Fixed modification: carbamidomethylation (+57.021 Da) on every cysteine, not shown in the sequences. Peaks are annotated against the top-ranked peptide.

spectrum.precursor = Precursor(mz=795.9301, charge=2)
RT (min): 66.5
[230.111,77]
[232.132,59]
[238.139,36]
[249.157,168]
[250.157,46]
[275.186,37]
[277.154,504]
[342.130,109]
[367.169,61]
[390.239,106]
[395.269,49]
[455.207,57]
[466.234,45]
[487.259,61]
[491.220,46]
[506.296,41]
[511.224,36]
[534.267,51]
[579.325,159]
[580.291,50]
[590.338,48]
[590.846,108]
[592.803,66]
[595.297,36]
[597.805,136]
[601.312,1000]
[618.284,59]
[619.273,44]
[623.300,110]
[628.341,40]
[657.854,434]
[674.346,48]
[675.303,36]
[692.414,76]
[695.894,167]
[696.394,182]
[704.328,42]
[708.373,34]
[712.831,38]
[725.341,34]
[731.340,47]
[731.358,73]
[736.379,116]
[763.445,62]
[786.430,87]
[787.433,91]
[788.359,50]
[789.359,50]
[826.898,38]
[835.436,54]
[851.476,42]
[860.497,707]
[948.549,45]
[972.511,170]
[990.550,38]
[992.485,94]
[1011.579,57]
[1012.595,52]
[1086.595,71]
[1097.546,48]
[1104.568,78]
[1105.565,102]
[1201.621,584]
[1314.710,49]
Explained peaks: 230.111 [y2], 367.169 [y3], 466.234 [y4], 579.325 [y5], 692.414 [y6], 763.445 [y7], 860.497 [y8], 1104.568 [y10], 1201.621 [y11], 601.312 [y11^2], 1314.710 [y12], 657.854 [y12^2], 277.154 [b2], 390.239 [b3], 731.358 [b6], 972.511 [y9-NH3], 592.803 [y11-NH3^2], 249.157 [a2], 342.130 [int PDE], 623.300 [int PDEPAI], 1105.565 [y10 iso1]
What it could be:
#1 YILPDEPAIIVHPN: 99%
Chemical formula: C75H115N17O21
Theoretical neutral mass: 1589.8453 Da
Mass error: +0.2 ppm
Bonds covered: 10 of 13
Precursor neutral mass: 1589.846 Da

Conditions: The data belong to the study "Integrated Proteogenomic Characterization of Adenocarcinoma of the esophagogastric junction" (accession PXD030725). Sample origin: Homo sapiens. Experimental condition: material: esophagogastric junction tissue. Enzyme used for proteolysis: trypsin. Data were collected on autoflex.